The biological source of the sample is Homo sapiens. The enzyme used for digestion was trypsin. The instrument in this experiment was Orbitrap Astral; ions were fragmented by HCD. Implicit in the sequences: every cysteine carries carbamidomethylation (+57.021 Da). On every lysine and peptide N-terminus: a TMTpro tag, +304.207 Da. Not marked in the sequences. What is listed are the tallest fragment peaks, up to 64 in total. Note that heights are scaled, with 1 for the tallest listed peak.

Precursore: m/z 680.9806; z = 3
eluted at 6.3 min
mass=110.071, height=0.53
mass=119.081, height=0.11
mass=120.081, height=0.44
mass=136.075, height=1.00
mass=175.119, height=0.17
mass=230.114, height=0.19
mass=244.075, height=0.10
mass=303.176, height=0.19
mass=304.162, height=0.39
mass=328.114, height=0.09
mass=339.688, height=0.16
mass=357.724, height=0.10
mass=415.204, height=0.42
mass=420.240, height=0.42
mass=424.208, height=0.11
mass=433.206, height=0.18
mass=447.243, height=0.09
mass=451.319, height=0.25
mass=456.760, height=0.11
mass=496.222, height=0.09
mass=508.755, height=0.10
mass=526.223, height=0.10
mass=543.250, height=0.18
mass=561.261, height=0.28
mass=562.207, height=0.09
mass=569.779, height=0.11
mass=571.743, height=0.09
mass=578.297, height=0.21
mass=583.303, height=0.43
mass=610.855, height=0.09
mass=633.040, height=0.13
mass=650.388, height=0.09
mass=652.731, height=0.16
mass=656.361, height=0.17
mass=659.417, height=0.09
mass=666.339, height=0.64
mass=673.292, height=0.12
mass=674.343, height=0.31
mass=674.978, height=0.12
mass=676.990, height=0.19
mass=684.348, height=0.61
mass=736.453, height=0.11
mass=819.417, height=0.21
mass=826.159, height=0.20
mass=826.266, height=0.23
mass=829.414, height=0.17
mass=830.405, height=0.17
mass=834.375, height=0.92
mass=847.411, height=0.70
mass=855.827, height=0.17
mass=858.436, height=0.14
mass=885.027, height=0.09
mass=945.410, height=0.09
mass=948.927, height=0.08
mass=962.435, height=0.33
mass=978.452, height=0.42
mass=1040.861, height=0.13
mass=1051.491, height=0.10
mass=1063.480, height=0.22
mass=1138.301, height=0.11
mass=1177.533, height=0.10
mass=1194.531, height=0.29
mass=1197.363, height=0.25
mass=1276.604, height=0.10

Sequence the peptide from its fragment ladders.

Precursor record: m/z 680.9806 | charge 3+ | neutral mass 2039.920 Da.

y ladder from the C-terminus, baseline water + proton = 19.018:
y1 175.119: +156.101 = R
y2 304.162: +129.043 = E
y3 433.206: +129.044 = E
y4 561.261: +128.055 = Q
y5 674.343: +113.082 = L/I
y6 834.375: +160.032 = C(+57.02)
y7 962.435: +128.060 = Q
y8 1063.480: +101.045 = T
y9 1194.531: +131.051 = M
The last y ion falls 846.40 short of MH+, which corresponds to a gap that this step does not resolve

b series read N-terminus first; origin at a proton (1.007):
b1 420.240: +419.233 = D with the terminal +304.21
b2 583.303: +163.063 = Y
b3 684.348: +101.045 = T
b4 847.411: +163.063 = Y
b5 978.452: +131.041 = M

So the match is DYTYMTQCLQEER, and its mass works out to 2039.925 Da. The mass differences alone cannot distinguish L from I.

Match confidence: 0.99
Explained peaks:
- imm. Y, 136.075
- y1, 175.119
- internal-TQ, 230.114
- y2, 304.162
- b1, 420.240
- y3, 433.206
- y4-H2O, 543.250
- y4, 561.261
- b2, 583.303
- a3, 656.361
- b3-H2O, 666.339
- y5, 674.343
- precursor-H2O^3+, 674.978
- b3, 684.348
- a4, 819.417
- y6, 834.375
- b4, 847.411
- y7-NH3, 945.410
- y7, 962.435
- b5, 978.452
- y8, 1063.480
- y9, 1194.531